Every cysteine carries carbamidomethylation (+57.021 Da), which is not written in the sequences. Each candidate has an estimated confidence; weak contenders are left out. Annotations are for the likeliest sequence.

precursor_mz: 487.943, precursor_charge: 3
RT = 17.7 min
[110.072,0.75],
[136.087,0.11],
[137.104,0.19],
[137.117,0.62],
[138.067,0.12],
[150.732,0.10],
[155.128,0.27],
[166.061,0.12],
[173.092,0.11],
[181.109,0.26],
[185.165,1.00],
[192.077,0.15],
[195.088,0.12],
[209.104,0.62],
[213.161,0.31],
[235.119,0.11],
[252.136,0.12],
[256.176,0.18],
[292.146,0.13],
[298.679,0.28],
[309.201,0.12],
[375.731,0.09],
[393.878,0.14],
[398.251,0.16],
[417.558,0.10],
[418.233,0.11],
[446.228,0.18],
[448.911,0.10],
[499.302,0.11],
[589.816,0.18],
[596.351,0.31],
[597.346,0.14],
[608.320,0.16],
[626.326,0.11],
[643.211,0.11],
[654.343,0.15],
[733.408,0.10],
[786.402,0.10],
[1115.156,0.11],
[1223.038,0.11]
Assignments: H immonium 110.072; y1-H2O 137.117; y1 155.128; internal TA 173.092; internal AH-CO 181.109; a2 185.165; internal HG 195.088; internal AH 209.104; b2 213.161; internal HP 235.119; y2 256.176; y6++ 298.679; y3-H2O 309.201; y4 398.251; internal HGK[+8.0142]D 446.228; y5 499.302; y11++ 589.816; y6 596.351; b13++ 654.343; y7 733.408
Top candidate: VIAHGK[+8.0142]DHPTAATK[+8.0142]
Est. probability: 99%
PTMs: a heavy SILAC label on K6 and a heavy SILAC label on K14
Matched intensity: 71%
Bonds covered: 8 of 13
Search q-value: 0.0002
Protein: Pyruvate carboxylase, mitochondrial (PC, P11498)
Location: 429-442
Protein's organism: Homo sapiens
Observed mass: 1460.807 Da

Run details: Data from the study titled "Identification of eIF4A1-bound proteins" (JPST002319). Material from Homo sapiens was analysed. Sample details: strain: HEK293; material: cells; extract: streptavidin pulldown; silac mix: light naive cells vs heavy SBP-tagged eIF4A1-expressing cells. Protease for the digest: trypsin. MS instrument: Q Exactive.